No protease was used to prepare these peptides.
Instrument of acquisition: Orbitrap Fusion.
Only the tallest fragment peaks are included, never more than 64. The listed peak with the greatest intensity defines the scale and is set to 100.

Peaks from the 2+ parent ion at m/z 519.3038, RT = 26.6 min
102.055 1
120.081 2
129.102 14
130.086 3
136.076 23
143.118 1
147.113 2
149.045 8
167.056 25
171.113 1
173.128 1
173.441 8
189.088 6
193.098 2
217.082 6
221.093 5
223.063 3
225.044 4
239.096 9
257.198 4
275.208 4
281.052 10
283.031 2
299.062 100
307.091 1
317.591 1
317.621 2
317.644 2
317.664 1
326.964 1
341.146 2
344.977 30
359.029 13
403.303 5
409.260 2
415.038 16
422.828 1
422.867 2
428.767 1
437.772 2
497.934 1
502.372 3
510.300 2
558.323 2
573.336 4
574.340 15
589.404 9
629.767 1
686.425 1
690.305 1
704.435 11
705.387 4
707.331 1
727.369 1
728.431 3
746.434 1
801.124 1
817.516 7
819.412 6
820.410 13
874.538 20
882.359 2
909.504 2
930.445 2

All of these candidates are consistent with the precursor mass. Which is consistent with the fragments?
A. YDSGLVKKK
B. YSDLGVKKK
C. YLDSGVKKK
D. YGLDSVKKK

Candidate D. In terms of matched b and y ions, the counts are 6 for A, 6 for B, 6 for C and 11 for D.

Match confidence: 0.99
Ions assigned:
ion	m/z
y1-H2O	129.102
y1-NH3	130.086
immonium Y	136.076
y1	147.113
a2	193.098
b2	221.093
y2-H2O	257.198
y2	275.208
y3	403.303
y7++	409.260
y8-H2O++	428.767
y8++	437.772
y4	502.372
prec-H2O++	510.300
y5	589.404
y6-H2O	686.425
y6	704.435
y7	817.516
y8	874.538